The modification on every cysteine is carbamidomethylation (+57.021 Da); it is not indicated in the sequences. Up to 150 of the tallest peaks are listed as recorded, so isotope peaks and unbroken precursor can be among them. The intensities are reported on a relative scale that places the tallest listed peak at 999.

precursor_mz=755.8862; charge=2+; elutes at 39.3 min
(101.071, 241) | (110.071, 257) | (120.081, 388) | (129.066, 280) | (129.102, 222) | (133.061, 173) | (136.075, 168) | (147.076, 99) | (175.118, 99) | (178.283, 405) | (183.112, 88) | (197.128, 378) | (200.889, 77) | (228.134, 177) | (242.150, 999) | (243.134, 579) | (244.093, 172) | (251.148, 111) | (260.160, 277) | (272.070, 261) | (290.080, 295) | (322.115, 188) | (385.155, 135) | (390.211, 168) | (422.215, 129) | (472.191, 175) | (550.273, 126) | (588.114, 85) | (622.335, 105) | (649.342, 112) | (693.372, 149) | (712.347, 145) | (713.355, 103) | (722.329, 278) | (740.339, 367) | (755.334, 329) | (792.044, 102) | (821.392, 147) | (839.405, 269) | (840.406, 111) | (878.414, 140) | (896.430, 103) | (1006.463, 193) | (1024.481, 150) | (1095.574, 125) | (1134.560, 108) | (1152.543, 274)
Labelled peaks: {"101.071": "imm(Q)", "110.071": "imm(H)", "129.066": "internal-AG", "228.134": "internal-VQ", "242.150": "y2-H2O", "243.134": "y2-NH3", "251.148": "internal-IH", "260.160": "y2", "272.070": "b2-H2O", "290.080": "b2", "385.155": "b3-H2O", "422.215": "internal-HVGQ", "472.191": "b4-H2O", "712.347": "a6", "713.355": "a6 isotope", "722.329": "b6-H2O", "740.339": "b6", "821.392": "b7-H2O", "839.405": "b7", "840.406": "b7 isotope", "878.414": "b8-H2O", "896.430": "b8", "1024.481": "b9", "1152.543": "b11"}
Peptide: ECISIHVGQAGVQI - 99%
Chemical formula: C64H107N19O21S
Intensity explained: 60%
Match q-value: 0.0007
Measured neutral mass: 1509.758 Da

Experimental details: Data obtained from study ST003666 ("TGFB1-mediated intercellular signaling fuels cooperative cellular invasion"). The analysed material came from Homo sapiens. The study asks how leader and follower cell subpopulations, isolated from a collectively invading cancer cell population by image-guided selection (SaGA), communicate during cooperative invasion. Conditioned media from the two subpopulations were compared by label-free proteomics to define differences in their secreted proteins. Conditions of this sample: material: conditioned medium; strain: leader subpopulation. Digestion was done with trypsin. The instrument was Thermo Orbitrap Fusion Lumos Tribrid, and the fragmentation method was HCD.